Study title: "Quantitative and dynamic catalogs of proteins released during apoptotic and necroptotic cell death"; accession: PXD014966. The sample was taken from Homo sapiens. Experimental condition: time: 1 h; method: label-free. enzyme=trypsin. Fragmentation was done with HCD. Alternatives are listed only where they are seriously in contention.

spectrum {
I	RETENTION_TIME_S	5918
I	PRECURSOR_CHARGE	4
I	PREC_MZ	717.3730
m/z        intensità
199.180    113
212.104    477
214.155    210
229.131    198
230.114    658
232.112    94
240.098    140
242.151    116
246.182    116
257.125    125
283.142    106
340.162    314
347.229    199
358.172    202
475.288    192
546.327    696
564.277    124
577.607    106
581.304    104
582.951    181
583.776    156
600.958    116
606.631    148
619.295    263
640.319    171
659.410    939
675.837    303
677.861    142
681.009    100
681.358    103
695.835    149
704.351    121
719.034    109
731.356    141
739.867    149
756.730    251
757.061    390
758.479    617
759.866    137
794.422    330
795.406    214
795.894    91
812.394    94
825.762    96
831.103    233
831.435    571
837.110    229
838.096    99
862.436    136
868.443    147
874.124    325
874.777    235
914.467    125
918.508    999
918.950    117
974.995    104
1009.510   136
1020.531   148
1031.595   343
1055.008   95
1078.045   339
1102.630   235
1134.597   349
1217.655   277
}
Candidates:
- GATQQILDEAERSLHDALC[Carbamidomethyl]VLAQTVK (confidence 0.99)
PTMs: carbamidomethylation on C19 | Mass error: -0.9 ppm | Explained intensity: 63% | Backbone bonds with an ion: 17 of 25 | From protein: T-complex protein 1 subunit beta (CCT2, P78371) | Position in protein: 377-402 | Observed mass: 2865.463 Da | Residues the ladder does not order: G1-T3, E9-L14, V25-K26
What each peak is: y8 at 918.508; y6 at 659.410; y5 at 546.327; b3 at 230.114; y7 at 758.479; b3-H2O at 212.104; y20 3+ isotope at 757.061; y20 2+ at 1134.597; y9 at 1031.595; y19 2+ at 1078.045; y21 3+ at 794.422; b4-H2O at 340.162; y11 at 1217.655; y20 3+ at 756.730; y10 at 1102.630; y22 3+ at 837.110; internal QI-CO at 214.155; b4 at 358.172; y3 at 347.229; internal QQ-CO at 229.131; y4 at 475.288; y18 2+ at 1020.531; y12 2+ at 677.861; internal QQ at 257.125; internal QI at 242.151; y2 at 246.182; y19 3+ at 719.034; b6-H2O at 581.304; b18 2+ at 974.995; b19 2+ at 1055.008